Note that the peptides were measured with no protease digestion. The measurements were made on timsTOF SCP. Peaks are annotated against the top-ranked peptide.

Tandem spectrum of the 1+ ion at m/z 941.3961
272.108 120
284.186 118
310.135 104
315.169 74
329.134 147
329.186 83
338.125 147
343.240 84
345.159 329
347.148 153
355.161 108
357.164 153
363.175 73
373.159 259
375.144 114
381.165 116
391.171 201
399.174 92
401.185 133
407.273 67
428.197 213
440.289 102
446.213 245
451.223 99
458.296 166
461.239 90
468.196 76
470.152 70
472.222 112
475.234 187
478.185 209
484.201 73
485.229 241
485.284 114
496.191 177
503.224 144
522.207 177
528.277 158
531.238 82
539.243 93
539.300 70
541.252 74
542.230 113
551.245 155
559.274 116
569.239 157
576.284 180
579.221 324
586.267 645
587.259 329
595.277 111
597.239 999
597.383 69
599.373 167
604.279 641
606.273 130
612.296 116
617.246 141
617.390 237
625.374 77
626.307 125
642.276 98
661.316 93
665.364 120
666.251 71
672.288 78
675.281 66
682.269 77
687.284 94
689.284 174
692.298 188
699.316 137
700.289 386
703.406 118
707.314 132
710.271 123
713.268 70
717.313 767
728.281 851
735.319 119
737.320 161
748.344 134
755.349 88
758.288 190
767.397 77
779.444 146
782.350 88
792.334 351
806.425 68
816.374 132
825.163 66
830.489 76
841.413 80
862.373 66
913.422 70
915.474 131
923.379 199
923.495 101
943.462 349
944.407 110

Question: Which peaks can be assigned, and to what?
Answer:
338.125 y3
345.159 b3
391.171 internal-MTGT
428.197 b4-H2O
446.213 b4
475.234 a5
478.185 y5-H2O
496.191 y5
503.224 b5
576.284 a6
579.221 y6-H2O
586.267 b6-H2O
587.259 b6-NH3
597.239 y6
604.279 b6
707.314 a7
710.271 y7-H2O
717.313 b7-H2O
728.281 y7
735.319 b7
792.334 b8
923.379 p-H2O

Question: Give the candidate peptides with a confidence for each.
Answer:
1. NVMTGTMGM [0.99]

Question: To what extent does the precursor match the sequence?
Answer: The error is +7.6 ppm relative to the theoretical m/z of 941.3889.

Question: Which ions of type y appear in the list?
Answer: y3, y5, y6 and y7.

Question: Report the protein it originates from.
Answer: Clathrin interactor 1 (CLINT1, Q14677), residues 555 to 563.

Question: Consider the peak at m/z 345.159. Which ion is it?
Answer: For m/z 345.159, the assignment is b3: the first 3 residues (NVM), charge 1+.